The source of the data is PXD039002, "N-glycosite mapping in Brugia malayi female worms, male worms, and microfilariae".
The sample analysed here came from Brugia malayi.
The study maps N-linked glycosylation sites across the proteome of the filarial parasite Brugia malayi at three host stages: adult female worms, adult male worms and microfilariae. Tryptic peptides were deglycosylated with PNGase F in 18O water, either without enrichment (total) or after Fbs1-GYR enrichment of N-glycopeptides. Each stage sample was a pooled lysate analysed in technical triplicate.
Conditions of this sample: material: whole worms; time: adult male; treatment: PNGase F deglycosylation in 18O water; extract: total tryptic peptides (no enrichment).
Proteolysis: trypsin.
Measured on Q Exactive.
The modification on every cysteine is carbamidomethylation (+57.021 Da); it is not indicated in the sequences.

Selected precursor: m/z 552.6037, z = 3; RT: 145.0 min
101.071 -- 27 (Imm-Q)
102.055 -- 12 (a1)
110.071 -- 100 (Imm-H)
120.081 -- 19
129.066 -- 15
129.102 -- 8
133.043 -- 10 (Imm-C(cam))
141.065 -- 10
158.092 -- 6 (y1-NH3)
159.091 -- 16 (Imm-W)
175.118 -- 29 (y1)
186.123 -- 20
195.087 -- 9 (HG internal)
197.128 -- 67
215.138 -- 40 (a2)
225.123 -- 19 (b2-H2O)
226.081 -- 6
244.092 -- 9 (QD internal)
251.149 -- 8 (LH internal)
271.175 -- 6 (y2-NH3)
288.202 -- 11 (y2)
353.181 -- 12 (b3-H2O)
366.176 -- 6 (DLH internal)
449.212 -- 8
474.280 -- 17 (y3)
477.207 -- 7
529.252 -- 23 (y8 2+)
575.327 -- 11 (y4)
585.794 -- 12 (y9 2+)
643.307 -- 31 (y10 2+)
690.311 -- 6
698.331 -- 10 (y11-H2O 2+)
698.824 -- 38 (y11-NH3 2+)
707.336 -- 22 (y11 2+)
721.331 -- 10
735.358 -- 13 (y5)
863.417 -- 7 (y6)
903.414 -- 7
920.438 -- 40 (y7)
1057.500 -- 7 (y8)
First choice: ELQDLHGQCTWLR, probability 99%
Mods: only the fixed ones | Precursor mass error: +0.4 ppm | Bond coverage: 11 of 12 | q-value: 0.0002 | Protein: TAR DNA-binding protein 43 N-terminal domain-containing protein (Bm9363, A0A4E9F1C6) | Protein positions: 1989-2001 | Residues the ladder does not order: E1-L2